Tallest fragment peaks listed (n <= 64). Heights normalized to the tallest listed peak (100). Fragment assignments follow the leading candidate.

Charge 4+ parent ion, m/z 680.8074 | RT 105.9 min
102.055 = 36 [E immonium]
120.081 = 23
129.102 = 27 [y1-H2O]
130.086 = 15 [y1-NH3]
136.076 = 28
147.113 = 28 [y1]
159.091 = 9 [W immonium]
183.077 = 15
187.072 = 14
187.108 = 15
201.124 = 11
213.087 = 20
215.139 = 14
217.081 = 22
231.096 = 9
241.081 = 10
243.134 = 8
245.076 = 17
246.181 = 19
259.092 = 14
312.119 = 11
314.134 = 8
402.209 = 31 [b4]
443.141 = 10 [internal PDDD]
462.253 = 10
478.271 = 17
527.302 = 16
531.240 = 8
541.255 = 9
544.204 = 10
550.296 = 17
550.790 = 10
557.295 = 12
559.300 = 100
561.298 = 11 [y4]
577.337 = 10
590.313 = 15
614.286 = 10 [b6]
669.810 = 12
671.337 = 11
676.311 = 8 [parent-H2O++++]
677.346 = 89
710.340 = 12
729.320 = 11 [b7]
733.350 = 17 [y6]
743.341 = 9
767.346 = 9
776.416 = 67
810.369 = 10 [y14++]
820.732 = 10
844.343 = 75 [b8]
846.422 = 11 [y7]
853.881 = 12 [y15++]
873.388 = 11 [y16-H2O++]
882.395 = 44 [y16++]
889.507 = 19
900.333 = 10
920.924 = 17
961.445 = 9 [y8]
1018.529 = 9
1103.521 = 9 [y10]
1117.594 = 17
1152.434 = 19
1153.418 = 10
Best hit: RSASPDDDLGSSNWEAADLGN(+0.98)EERK (confidence 99%)
Modified residues: deamidation on N21
Calculated monoisotopic mass: 2719.1958 Da
Precursor mass error: +1.7 ppm
Backbone bonds with an ion: 13 of 24
Protein match: Small acidic protein (SMAP, O00193)
Location: 14-38
Order not fixed by the main ion series: R1-S4, P5-D6, S12-E15, G20-N21, E22-R24

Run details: Sampled organism(s): Homo sapiens. Experimental condition: material: colorectal tissue, microdissected cells (FFPE); clinical group: adenoma. The protease here was trypsin. The fragmentation method was HCD.